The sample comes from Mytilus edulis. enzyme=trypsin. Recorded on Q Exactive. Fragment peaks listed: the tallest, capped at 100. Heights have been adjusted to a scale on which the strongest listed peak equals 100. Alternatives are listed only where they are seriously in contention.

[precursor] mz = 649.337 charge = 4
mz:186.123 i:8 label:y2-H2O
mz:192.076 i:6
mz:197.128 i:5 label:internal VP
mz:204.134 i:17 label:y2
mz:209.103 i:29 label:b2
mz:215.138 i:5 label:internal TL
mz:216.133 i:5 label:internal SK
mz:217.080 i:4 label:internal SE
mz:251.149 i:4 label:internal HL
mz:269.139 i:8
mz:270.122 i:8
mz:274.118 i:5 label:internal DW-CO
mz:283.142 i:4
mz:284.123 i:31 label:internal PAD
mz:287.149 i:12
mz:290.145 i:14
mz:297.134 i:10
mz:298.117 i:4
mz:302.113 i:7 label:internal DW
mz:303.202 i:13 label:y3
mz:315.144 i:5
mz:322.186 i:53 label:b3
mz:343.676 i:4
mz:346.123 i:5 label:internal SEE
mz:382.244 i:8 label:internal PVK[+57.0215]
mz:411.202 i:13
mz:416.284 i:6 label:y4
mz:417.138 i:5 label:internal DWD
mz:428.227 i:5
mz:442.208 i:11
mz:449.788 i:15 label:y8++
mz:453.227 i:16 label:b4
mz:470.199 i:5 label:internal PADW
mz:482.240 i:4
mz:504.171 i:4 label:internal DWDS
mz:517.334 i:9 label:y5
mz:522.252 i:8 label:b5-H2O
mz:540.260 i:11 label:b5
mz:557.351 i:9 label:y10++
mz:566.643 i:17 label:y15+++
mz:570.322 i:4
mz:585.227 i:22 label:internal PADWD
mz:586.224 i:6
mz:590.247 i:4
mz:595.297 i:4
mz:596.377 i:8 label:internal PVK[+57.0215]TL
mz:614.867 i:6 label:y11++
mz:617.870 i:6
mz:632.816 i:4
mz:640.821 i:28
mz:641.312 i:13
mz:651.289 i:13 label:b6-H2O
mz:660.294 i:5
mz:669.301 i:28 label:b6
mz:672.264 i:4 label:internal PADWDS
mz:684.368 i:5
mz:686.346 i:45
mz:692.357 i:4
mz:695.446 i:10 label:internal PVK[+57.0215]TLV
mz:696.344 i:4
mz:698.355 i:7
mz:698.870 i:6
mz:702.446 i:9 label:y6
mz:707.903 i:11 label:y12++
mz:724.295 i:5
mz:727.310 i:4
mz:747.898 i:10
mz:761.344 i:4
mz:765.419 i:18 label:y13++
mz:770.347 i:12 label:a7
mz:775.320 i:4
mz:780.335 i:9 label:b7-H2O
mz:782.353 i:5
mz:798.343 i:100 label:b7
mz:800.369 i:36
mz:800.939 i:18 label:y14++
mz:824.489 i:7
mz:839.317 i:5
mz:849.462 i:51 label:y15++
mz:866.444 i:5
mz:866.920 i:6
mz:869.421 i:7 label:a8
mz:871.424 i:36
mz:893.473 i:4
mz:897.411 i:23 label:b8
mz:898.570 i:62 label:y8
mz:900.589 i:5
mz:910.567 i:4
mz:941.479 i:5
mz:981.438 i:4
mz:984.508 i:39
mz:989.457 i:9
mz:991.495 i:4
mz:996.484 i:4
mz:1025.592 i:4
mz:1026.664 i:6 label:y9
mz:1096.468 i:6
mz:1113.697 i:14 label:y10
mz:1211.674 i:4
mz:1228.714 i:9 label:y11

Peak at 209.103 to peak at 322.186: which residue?
Spacing 113.083 -> leucine or isoleucine (L/I), residue mass 113.084.

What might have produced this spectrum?
  AHLMSEEVPADWDSKPVK[+57.0215]TLVGK	0.90

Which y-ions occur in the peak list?
y2, y3, y4, y5, y6, y8, y9, y10, y11, y12, y13, y14 and y15.

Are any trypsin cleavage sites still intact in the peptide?
It has none.

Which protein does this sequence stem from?
Protein disulfide-isomerase (MEDL_49254, A0A8S3TYR7), residues 349 to 371.